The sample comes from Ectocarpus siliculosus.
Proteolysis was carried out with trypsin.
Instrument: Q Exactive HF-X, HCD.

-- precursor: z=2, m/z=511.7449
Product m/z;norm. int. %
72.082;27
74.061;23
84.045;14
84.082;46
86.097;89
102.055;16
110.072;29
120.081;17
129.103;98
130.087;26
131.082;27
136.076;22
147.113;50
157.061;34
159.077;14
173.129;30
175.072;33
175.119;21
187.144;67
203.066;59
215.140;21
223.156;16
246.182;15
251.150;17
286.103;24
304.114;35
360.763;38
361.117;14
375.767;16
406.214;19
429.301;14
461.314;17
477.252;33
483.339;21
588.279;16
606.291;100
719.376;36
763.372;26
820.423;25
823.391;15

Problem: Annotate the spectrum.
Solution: {"y1": 147.113, "y2": 246.182, "y3": 406.214, "y4": 477.252, "y5": 606.291, "y6": 719.376, "y7": 820.423, "b2": 203.066, "b3": 304.114, "y1-H2O": 129.103, "y1-NH3": 130.087, "y5-H2O": 588.279, "b3-H2O": 286.103, "a2": 175.072, "internal TI-CO": 187.144, "internal TI": 215.140, "internal EAC[Carbamidomethyl]": 361.117, "immonium V": 72.082, "immonium T": 74.061, "immonium E-H2O": 84.045, "immonium K-NH3": 84.082, "immonium L/I": 86.097, "immonium E": 102.055}

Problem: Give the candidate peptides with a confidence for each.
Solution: SDTIEAC[Carbamidomethyl]VK, secure

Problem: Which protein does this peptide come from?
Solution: CBS domain-containing protein (Esi_0327_0031, D7FXG6), residues 58 to 66.

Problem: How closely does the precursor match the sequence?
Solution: Theory gives m/z 511.7448; the error is then +0.2 ppm.

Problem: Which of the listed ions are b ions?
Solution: b2 and b3.

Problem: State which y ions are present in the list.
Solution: y1, y2, y3, y4, y5, y6 and y7.